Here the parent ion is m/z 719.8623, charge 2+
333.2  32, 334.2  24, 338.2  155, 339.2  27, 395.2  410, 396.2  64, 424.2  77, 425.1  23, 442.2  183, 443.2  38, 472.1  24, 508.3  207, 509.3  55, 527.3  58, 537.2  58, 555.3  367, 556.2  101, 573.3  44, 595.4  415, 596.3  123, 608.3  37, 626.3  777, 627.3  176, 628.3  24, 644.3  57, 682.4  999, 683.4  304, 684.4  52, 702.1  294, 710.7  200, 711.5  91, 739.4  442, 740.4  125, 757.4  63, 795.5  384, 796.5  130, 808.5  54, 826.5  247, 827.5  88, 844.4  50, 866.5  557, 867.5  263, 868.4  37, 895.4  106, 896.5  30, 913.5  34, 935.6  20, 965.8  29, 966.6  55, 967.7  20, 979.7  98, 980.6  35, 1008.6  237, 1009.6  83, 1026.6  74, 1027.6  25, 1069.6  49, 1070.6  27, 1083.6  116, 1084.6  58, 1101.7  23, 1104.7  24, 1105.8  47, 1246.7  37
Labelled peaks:
338.2  y(2) +YR
395.2  y(3) +G
508.3  y(4) +L
595.4  y(5) +S
682.4  y(6) +S
795.5  y(7) +I
866.5  y(8) +A
979.7  y(9) +I
573.3  b(5)
644.3  b(6) +A
757.4  b(7) +I
844.4  b(8) +S
1101.7  b(11) +SLG
442.2  b(4)-H2O
555.3  b(5)-H2O
626.3  b(6)-H2O
739.4  b(7)-H2O
826.5  b(8)-H2O
913.5  b(9)-H2O
1026.6  b(10)-H2O
1083.6  b(11)-H2O
1246.7  b(12)-H2O
710.7  prec-H2O 2+
396.2  y(3) 13C
509.3  y(4) 13C
556.2  b(5)-H2O 13C
596.3  y(5) 13C
627.3  b(6)-H2O 13C
683.4  y(6) 13C
740.4  b(7)-H2O 13C
796.5  y(7) 13C
827.5  b(8)-H2O 13C
867.5  y(8) 13C
980.6  y(9) 13C
1027.6  b(10)-H2O 13C
1084.6  b(11)-H2O 13C
Peptide: EGSE[+57.0215]IAISSLGYR [75%]
Observed mass: 1437.710 Da

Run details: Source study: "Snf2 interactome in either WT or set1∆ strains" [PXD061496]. Derived from Saccharomyces cerevisiae. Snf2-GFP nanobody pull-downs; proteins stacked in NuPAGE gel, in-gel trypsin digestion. Experimental condition: material: Snf2-GFP affinity purification; extract: GFP nanobody pull-down, in-gel trypsin digest. The protease here was trypsin. Which instrument? Orbitrap Fusion. MS2 resolution: low (0.5 m/z tolerance).